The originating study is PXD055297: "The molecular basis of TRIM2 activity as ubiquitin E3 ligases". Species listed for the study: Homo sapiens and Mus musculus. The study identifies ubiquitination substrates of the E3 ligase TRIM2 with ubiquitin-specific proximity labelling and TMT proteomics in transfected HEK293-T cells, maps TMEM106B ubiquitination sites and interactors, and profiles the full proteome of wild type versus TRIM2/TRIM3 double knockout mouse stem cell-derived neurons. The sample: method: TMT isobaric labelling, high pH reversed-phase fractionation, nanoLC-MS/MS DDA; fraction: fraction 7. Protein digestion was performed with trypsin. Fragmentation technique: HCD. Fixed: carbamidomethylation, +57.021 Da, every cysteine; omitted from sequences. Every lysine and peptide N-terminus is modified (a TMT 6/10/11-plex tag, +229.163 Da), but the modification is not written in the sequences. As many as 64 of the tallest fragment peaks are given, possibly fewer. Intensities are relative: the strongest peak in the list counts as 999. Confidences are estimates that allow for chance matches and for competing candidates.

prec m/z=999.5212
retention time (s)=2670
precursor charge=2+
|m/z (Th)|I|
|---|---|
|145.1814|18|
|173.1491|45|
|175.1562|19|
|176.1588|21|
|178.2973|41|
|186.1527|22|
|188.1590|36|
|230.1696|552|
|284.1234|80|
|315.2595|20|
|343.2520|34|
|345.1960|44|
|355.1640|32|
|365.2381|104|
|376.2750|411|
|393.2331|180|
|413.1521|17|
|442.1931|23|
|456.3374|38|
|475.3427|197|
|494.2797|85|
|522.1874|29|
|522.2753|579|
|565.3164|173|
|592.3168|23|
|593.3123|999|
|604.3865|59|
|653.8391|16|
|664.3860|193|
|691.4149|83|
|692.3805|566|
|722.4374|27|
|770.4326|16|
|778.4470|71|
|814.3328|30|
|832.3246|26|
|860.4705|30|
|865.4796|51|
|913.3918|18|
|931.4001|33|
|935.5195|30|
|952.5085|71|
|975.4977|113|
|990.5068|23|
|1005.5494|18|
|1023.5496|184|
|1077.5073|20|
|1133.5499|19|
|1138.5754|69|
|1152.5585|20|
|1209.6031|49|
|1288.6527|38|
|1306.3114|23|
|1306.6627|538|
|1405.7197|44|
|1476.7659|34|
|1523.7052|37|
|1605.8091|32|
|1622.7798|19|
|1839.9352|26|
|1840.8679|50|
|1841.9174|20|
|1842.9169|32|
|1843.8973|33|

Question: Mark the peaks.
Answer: y1 376.2750; y2 475.3427; y3 604.3865; y4 691.4149; y5 778.4470; y6 865.4796; y7 952.5085; y8 1023.5496; y9 1138.5754; y10 1209.6031; y11 1306.6627; y11^2 653.8391; y12 1405.7197; y13 1476.7659; y14 1605.8091; b1 393.2331; b2 522.2753; b3 593.3123; b4 692.3805; b6 860.4705; b7 975.4977; b9 1133.5499; b13 1523.7052; b14 1622.7798; y8-H2O 1005.5494; y11-H2O 1288.6527; a1 365.2381; a2 494.2797; a3 565.3164; a4 664.3860; parent-H2O^2 990.5068; internal PAD 284.1234; internal PADAS 442.1931; tag ion 230.1696

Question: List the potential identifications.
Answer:
* YEAVPADASSSSEVK 99%